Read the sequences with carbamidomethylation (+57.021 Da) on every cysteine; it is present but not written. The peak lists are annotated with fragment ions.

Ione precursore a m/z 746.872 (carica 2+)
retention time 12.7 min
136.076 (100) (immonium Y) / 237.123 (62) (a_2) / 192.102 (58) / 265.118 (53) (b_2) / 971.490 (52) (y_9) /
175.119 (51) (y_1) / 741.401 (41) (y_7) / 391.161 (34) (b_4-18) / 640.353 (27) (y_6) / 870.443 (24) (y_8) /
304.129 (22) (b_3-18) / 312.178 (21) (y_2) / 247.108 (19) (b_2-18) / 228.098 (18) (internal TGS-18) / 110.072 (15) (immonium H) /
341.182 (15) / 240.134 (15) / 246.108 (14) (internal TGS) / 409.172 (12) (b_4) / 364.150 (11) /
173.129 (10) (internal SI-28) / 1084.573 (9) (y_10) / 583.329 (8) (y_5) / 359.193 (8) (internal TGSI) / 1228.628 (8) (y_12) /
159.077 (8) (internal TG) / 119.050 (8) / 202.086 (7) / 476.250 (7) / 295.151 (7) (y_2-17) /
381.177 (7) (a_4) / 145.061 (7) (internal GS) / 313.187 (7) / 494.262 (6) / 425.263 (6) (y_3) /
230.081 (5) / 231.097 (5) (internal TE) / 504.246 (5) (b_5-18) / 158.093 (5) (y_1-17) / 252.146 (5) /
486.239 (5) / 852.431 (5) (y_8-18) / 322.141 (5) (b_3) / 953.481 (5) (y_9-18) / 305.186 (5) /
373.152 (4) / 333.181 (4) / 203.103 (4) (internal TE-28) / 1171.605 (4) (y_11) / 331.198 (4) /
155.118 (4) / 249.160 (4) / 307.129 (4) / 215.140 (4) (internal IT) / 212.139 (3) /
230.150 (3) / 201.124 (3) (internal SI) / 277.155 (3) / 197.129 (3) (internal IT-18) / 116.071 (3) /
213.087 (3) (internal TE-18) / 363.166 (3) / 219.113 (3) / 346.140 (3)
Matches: {"YTGSITETGGTIHR": 0.99}
Modifications: none | Chemical formula: C63H101N19O23 | Monoisotopic mass: 1491.7318 Da | Intensity explained: 78% | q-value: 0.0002 | From protein: Small ribosomal subunit protein bS6 (rpsF, A0A191W130)

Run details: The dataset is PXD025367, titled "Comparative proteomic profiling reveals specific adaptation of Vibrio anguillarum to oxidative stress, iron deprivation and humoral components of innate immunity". The specimen is from Vibrio anguillarum. The study examines how the fish pathogen Vibrio anguillarum adapts its proteome to conditions mimicking vibriosis: growth phase, oxidative stress, iron limitation and exposure to salmon serum (complement). Cell pellets and secretomes were profiled by label-free proteomics. Enzymatic digestion was performed using trypsin. The mass spectrometer used was Q Exactive, with HCD as the fragmentation method.